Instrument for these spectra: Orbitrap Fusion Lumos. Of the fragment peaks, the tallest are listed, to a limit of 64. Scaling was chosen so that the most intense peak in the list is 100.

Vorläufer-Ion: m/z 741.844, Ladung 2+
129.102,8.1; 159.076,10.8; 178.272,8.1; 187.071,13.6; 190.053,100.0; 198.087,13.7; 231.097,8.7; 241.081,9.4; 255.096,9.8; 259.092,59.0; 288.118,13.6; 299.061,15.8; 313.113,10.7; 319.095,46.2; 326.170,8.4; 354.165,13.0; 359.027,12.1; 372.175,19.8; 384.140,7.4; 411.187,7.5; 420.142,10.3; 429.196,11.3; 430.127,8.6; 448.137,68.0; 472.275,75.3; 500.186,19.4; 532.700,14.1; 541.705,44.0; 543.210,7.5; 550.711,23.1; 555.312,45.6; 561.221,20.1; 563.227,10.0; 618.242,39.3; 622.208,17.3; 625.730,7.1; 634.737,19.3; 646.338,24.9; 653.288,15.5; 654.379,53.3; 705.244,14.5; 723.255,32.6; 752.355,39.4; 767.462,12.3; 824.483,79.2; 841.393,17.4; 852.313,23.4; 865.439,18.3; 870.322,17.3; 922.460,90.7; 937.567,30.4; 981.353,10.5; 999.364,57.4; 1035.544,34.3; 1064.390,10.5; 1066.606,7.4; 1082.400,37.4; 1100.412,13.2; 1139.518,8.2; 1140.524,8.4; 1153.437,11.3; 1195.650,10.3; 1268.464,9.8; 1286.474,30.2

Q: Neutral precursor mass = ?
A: The calculation (m/z − 1.00728) × 2 returns 1481.673 Da.

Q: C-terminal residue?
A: K, that is, lysine.

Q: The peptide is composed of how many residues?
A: It has 12 residues.

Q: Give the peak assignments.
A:
129.102: y1-H2O
190.053: b1
231.097: internal EE-CO
241.081: internal EE-H2O
255.096: b2-CH4SO
259.092: internal EE
319.095: b2
326.170: internal PVE
354.165: internal EEL-H2O
372.175: internal EEL
384.140: b3-CH4SO
420.142: a3
429.196: internal EELG
430.127: b3-H2O
448.137: b3
472.275: y4
543.210: b4-H2O
555.312: y5-H3PO4
561.221: b4
618.242: b5
653.288: y5
654.379: y6-H3PO4
752.355: y6
767.462: y7-H3PO4
824.483: y8-H3PO4
865.439: y7
922.460: y8
937.567: y9-H3PO4
1035.544: y9
1066.606: y10-H3PO4
1195.650: y11-H3PO4

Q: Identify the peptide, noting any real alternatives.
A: (ac)-M(ox)EELGIVT(ph)PVEK
ID confidence: near certain

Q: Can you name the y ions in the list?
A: y4, y5, y6, y7, y8 and y9.

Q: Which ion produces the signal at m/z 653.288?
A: m/z 653.288 is identified as y5, representing the last 5 residues (TPVEK), charge 1+.

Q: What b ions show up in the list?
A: b1, b2, b3, b4 and b5.